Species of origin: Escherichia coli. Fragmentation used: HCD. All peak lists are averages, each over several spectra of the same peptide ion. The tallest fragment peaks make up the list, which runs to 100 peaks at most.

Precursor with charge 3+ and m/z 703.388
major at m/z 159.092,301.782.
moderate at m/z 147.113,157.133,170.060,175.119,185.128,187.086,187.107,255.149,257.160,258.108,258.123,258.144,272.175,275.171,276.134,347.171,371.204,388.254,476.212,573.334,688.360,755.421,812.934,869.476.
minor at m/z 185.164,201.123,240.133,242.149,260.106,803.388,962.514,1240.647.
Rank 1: LAWLDLRPLNIDDNALQK (firm)
Calculated monoisotopic mass: 2107.1426 Da
Bond coverage: 11 of 17
Source protein: Protein MalY (malY, P23256)
Position in protein: 323-340
Protein's organism: Escherichia coli
Residues whose order the peaks leave open: L1-A2, L6-R7, P8-I11, N14-A15
What each peak is: imm(W) at 159.092, a2 at 157.133, b2 at 185.128, y2-NH3 at 258.144, y2 at 275.171, y2-H2O at 257.160, y1 at 147.113, b3 at 371.204, y13²⁺ at 755.421, int AW at 258.123, y3 at 388.254, y5 at 573.334, y14²⁺ at 812.934, y15²⁺ at 869.476, y6 at 688.360, int LQ at 242.149, y16²⁺ at 962.514, y11 at 1240.647, y7 at 803.388